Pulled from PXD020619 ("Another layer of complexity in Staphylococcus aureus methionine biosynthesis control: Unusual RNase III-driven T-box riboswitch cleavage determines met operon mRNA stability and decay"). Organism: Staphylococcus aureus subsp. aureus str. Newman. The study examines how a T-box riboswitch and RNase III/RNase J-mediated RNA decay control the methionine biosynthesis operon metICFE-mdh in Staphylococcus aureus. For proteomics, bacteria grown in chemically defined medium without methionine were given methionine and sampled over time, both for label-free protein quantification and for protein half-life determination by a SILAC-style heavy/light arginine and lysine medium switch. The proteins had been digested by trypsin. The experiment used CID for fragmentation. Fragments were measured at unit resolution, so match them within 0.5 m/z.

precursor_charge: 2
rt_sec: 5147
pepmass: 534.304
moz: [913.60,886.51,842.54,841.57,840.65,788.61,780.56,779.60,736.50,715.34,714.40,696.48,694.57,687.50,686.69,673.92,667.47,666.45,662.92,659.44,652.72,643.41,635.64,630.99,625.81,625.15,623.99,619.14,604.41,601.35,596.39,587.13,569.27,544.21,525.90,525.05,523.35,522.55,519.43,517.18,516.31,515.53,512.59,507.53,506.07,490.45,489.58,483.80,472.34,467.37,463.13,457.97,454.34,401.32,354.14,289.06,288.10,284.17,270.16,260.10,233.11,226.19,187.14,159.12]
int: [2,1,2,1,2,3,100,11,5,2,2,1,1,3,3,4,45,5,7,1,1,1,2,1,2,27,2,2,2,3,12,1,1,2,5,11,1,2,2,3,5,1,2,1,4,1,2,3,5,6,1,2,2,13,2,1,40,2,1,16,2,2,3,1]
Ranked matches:
1. TWLAELQAK[+8.0142]	very high, 99%
PTMs: a heavy SILAC label on K9 | Calculated mass: 1066.5902 Da | Intensity explained: 65% | Backbone bonds with an ion: 8 of 8 | Species: Staphylococcus aureus | Observed mass: 1066.593 Da
Labelled peaks: y2 at 226.19; a2 at 260.10; b2 at 288.10; b3 at 401.32; b4-H2O at 454.34; y4 at 467.37; b4 at 472.34; y8(2+) at 483.80; parent-H2O(2+) at 525.05; y5 at 596.39; b5 at 601.35; y6 at 667.47; b6 at 714.40; y7 at 780.56; b7 at 842.54; b8 at 913.60